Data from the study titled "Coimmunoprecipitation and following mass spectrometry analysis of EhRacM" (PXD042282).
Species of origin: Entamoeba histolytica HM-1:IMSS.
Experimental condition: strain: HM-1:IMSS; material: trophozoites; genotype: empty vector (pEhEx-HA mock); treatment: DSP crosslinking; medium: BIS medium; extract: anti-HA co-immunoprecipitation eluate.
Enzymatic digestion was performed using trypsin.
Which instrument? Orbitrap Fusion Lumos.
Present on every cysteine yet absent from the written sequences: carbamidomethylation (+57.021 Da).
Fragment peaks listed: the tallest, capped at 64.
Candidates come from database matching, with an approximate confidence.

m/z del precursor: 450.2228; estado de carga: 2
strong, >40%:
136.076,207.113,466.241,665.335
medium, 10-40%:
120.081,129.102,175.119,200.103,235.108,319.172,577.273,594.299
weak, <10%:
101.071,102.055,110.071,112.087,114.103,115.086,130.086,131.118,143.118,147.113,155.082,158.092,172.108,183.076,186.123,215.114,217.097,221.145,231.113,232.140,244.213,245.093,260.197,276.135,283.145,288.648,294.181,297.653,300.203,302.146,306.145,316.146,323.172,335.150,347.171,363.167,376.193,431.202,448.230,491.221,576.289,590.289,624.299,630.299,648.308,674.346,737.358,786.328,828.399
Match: AYAQFSGR (99%)
Modifications: none | Molecular formula: C40H58N12O12 | Monoisotopic mass: 898.4297 Da | Error: +1.5 ppm | Bonds covered: 7 of 7 | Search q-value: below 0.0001 | Source protein: TNase-like domain-containing protein (EHI_005150, C4M0A8) | Residues: 593-600 | Protein's organism: Entamoeba histolytica | Order not fixed by the main ion series: none
Fragment ions:
101.071  imm Q
112.087  imm R-NH3
120.081  imm F
136.076  imm Y
158.092  y1-NH3
172.108  internal AQ-CO
175.119  y1
200.103  internal AQ
207.113  a2
215.114  y2-NH3
217.097  b2-H2O
232.140  y2
235.108  b2
276.135  internal QF
288.648  y5-H2O++
297.653  y5++
302.146  y3-NH3
306.145  b3
319.172  y3
347.171  internal AQF
363.167  internal YAQ
448.230  y4-H2O
466.241  y4
576.289  y5-H2O
577.273  y5-NH3
594.299  y5
648.308  y6-NH3
665.335  y6
828.399  y7